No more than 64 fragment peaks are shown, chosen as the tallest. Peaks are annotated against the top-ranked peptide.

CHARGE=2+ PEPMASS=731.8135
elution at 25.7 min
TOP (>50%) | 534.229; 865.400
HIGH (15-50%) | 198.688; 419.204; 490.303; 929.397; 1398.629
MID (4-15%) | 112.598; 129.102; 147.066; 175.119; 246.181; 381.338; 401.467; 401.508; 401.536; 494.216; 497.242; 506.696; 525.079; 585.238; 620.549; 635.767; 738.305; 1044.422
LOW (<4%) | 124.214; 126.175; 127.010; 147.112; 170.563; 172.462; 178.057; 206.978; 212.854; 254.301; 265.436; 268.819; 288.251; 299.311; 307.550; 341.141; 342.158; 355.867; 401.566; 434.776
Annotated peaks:
y1 +K: 147.112
y8: 929.397
y9 +D: 1044.422
b3 +RFD: 419.204
b4 +D: 534.229
b10^2: 585.238
y1-18: 129.102
y8-64: 865.400
Candidate peptides:
- RFDDPSVQSDM[Oxidation]K with a sodium ion in place of a proton (+21.982 Da); the site is not settled 30%
Observed mass: 1461.612 Da

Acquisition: The sample is from Schistosoma mansoni. Experimental condition: material: esophageal fragment of adult worm; time: adult, 45 days after mouse infection. Digestion: trypsin. The data come from Q Exactive HF.